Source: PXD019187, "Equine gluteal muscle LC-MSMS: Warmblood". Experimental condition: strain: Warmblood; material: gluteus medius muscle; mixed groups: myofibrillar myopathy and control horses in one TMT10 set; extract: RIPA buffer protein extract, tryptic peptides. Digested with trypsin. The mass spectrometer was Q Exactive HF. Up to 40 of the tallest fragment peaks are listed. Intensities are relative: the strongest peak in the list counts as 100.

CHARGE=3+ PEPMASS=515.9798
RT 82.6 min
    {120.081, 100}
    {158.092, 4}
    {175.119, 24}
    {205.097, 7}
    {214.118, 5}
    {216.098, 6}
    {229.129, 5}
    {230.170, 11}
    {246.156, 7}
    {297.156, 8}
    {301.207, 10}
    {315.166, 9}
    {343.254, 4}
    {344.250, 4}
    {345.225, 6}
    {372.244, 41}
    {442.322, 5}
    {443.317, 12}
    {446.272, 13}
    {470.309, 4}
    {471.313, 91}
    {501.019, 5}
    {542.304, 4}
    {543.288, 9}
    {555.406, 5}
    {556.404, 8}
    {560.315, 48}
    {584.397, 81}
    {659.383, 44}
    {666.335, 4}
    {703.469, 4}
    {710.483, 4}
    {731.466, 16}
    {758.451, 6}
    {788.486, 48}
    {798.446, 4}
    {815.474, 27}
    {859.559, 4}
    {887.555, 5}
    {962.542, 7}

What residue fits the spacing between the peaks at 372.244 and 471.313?
A residue mass of 99.068, that of valine (V), matches the observed gap of 99.069.

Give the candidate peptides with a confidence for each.
(tmt)-AAVLFGVVNTVAR
Probability: 99%

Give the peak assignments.
imm F = 120.081, y1-NH3 = 158.092, y1 = 175.119, internal-FG = 205.097, internal-VN = 214.118, internal-NT = 216.098, y2-NH3 = 229.129, tag ion = 230.170, y2 = 246.156, internal-VNT-H2O = 297.156, b1 = 301.207, internal-VNT = 315.166, a2 = 344.250, y3 = 345.225, b2 = 372.244, a3 = 443.317, y4 = 446.272, b3 = 471.313, y5-H2O = 542.304, y5-NH3 = 543.288, a4 = 556.404, y5 = 560.315, b4 = 584.397, y6 = 659.383, a5 = 703.469, b5 = 731.466, y7 = 758.451, b6 = 788.486, y8-NH3 = 798.446, y8 = 815.474, a7 = 859.559, b7 = 887.555, y9 = 962.542

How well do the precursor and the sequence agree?
With a calculated m/z of 515.9820, the error comes to -4.3 ppm.

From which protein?
Coiled-coil domain containing 13 (CCDC13, A0A3Q2I488), residues 417 to 429.